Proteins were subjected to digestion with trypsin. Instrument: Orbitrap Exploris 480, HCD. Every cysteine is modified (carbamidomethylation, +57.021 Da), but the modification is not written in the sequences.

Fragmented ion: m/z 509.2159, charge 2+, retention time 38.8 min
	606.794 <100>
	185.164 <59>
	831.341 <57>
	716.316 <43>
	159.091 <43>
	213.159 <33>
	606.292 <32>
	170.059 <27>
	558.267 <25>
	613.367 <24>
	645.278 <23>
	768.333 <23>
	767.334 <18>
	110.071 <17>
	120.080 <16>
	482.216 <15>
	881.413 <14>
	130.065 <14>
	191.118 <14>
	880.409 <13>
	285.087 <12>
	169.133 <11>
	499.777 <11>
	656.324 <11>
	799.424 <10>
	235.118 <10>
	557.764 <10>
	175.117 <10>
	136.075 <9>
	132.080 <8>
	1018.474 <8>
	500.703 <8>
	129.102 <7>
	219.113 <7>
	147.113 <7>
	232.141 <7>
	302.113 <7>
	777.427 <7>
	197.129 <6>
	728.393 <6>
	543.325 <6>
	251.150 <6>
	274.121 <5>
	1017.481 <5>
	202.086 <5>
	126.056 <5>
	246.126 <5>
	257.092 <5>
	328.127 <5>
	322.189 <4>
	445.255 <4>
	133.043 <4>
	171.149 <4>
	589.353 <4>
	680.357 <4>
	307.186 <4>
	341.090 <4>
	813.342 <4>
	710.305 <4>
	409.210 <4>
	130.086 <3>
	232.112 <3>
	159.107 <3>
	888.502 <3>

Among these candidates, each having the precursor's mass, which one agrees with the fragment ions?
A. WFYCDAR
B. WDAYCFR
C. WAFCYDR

(B)
How many b and y ions does each candidate match? 2 for A, 7 for B and 2 for C.

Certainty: very high
Fragment matches:
ion	m/z
immonium F	120.08
immonium C(cam)	133.04
immonium Y	136.08
immonium W	159.09
y1	175.12
a2	274.12
b2	302.11
y2	322.19
y3	482.22
prec-NH3²⁺	500.70
y4	645.28
y5	716.32
y6	831.34